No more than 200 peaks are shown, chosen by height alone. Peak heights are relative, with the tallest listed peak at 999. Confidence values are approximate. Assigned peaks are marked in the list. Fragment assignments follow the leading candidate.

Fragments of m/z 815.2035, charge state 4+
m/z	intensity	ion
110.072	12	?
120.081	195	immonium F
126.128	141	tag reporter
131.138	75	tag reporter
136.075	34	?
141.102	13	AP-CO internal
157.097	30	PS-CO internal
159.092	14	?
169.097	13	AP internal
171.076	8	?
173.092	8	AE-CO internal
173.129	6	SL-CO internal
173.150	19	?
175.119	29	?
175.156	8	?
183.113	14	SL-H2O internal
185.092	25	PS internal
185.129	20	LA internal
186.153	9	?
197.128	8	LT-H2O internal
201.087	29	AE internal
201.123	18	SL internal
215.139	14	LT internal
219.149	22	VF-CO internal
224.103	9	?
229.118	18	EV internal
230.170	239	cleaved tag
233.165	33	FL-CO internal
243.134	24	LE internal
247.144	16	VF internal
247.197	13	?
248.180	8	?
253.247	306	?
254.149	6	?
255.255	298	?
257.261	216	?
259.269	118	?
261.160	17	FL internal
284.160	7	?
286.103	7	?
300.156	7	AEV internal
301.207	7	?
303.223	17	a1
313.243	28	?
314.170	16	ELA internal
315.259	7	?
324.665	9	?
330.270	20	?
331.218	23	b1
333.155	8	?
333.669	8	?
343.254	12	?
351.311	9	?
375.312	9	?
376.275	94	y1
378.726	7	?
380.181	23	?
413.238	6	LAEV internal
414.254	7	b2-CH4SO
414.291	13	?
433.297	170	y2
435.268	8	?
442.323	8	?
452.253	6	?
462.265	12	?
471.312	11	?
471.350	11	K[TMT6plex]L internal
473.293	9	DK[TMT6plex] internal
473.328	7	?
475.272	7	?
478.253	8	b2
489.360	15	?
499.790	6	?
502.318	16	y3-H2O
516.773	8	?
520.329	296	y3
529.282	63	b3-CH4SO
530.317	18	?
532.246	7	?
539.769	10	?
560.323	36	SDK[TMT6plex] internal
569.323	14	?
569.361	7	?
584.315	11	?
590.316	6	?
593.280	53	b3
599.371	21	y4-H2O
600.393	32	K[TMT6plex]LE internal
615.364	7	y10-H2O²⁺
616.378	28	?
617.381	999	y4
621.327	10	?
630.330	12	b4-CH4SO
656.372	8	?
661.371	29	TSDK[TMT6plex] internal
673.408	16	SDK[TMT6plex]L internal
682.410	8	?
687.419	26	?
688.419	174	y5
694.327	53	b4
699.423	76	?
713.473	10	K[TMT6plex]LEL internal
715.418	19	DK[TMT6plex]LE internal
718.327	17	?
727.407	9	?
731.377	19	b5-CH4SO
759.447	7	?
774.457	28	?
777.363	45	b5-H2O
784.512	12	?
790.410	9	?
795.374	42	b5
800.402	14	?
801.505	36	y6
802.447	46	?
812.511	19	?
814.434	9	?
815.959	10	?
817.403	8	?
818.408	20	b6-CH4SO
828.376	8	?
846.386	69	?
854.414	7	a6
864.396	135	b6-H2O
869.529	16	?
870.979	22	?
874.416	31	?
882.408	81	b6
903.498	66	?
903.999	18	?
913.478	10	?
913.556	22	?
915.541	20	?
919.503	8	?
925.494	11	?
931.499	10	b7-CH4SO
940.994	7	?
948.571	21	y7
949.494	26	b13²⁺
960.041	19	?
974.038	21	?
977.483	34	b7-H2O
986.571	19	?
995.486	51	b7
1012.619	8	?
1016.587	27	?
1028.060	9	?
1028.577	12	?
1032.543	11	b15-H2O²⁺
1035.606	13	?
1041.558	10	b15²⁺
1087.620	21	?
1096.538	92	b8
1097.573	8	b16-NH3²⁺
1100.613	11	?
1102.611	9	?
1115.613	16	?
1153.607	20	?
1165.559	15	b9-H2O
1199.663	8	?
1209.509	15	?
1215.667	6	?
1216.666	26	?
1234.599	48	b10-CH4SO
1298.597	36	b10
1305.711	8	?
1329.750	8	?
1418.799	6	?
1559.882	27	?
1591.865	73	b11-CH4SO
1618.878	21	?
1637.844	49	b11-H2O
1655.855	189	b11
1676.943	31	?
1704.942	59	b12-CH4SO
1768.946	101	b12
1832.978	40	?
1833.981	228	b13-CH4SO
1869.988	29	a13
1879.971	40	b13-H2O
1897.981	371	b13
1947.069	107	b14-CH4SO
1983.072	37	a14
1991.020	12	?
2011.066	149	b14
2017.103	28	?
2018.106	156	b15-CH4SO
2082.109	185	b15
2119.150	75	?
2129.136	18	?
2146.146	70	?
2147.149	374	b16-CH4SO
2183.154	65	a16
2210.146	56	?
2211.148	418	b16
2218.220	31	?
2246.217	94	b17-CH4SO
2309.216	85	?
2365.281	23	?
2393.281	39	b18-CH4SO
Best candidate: [TMT6plex]-TM[Oxidation]DTTSLTSDK[TMT6plex]LELAEVFLAPSGK[TMT6plex] [0.99]
Chemical formula: C135[13C]12H244N29[15N]3O47S | Bond coverage: 22 of 23 | Precursor neutral mass: 3256.785 Da

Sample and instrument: Sample species: Lathyrus oleraceus subsp. oleraceus. The sample: material: seed protein isolate. Proteins were proteolysed with trypsin. Which instrument? Q Exactive.